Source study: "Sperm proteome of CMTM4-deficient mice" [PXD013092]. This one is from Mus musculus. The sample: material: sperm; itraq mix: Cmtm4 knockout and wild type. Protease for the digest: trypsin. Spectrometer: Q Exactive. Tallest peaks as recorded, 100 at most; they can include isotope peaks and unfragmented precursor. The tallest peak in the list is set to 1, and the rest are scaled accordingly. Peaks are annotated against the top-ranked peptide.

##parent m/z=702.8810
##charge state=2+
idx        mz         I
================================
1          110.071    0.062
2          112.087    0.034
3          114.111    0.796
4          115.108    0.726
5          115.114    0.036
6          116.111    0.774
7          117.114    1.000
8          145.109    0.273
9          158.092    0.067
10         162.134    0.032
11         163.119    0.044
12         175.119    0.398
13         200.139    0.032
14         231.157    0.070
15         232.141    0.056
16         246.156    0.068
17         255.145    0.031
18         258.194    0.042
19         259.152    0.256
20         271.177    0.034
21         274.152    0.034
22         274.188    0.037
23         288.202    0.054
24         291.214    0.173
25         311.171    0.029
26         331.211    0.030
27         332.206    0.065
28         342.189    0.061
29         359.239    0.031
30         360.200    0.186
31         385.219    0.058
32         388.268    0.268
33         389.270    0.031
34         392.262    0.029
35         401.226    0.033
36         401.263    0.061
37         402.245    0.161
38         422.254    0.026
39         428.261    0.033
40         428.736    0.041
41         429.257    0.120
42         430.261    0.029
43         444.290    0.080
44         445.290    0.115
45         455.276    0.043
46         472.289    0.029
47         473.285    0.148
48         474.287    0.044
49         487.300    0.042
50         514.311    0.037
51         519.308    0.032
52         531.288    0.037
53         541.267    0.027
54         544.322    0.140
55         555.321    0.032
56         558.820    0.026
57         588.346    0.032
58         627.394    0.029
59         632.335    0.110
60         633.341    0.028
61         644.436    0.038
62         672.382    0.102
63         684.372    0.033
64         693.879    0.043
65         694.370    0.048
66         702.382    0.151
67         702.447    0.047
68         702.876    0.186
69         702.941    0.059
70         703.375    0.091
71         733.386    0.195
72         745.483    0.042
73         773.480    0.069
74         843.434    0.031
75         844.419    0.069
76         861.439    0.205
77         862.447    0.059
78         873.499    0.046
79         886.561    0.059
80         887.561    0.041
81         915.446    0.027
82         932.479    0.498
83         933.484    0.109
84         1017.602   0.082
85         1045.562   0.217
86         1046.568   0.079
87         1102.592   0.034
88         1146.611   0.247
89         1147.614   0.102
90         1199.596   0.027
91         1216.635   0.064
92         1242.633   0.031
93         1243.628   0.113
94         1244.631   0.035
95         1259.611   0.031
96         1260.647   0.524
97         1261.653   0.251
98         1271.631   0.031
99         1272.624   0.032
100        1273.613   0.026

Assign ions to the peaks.
175.12 y_1, 288.20 y_2, 402.25 y_3, 531.29 y_4, 632.34 y_5, 733.39 y_6, 861.44 y_7, 932.48 y_8, 1045.56 y_9, 1146.61 y_10, 259.15 b_1, 360.20 b_2, 473.29 b_3, 544.32 b_4, 672.38 b_5, 158.09 y_1-NH3, 271.18 y_2-NH3, 385.22 y_3-NH3, 843.43 y_7-H2O, 844.42 y_7-NH3, 915.45 y_8-NH3, 342.19 b_2-H2O, 455.28 b_3-H2O, 231.16 a_1, 332.21 a_2, 445.29 a_3, 693.88 p-H2O²⁺, 694.37 p-NH3²⁺, 112.09 imm R-NH3, 145.11 cleaved tag, 114.11 reporter, 115.11 reporter, 115.11 reporter, 116.11 reporter, 117.11 reporter, 474.29 b_3 iso1, 633.34 y_5 iso1, 862.45 y_7 iso1, 933.48 y_8 iso1, 1046.57 y_9 iso1, 1147.61 y_10 iso1

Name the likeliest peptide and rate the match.
[iTRAQ4plex]-NTLAQTTENLR
Confidence: 99%
Runners-up: none found

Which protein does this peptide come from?
Desmoplakin (Dsp, E9Q557), residues 1426 to 1436.

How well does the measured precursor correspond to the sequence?
Theory gives m/z 702.8818; the error is then -1.1 ppm.